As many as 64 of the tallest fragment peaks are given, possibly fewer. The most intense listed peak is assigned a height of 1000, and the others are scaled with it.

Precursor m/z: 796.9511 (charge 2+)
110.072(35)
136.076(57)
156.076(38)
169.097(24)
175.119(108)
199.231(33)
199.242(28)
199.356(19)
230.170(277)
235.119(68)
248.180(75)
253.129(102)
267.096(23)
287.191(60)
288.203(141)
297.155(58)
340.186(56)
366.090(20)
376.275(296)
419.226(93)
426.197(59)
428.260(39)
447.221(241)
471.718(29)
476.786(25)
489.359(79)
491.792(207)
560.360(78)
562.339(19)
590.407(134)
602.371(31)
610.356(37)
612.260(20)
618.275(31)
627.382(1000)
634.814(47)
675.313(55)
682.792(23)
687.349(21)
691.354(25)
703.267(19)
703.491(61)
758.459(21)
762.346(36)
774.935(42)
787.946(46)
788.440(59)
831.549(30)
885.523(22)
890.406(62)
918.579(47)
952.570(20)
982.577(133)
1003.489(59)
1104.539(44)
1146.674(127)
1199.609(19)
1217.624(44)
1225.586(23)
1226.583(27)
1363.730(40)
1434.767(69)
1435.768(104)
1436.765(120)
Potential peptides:
- (+229.16)-GC(+57.02)PMSQITLK(+229.16), secure, 99%
Modifications: a TMT 6/10/11-plex tag on the N-terminus, carbamidomethylation on C2 and a TMT 6/10/11-plex tag on K10; Elemental formula: C63[13C]8H123N15[15N]2O19S2; Theoretical neutral mass: 1591.8832 Da; Mass error: +2.8 ppm; Matched intensity: 37%; Bond coverage: 8 of 9; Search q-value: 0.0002; From protein: NifU family protein (DQK91_00555, A0A6P1ZM88); Location: 44-53; Order taken from the database: P3-M4
Fragment ions: 230.170 (tag ion), 287.191 (b1), 376.275 (y1), 419.226 (a2), 447.221 (b2), 489.359 (y2), 590.407 (y3), 675.313 (b4), 703.491 (y4), 762.346 (b5), 787.946 (parent-H2O++), 788.440 (parent-NH3++), 831.549 (y5), 890.406 (b6), 918.579 (y6), 1003.489 (b7), 1104.539 (b8), 1146.674 (y8), 1199.609 (b9-H2O), 1217.624 (b9)

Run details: Organism: Oceanidesulfovibrio marinus. Peptides were produced with trypsin as the protease. Acquisition: HCD on Q Exactive Plus.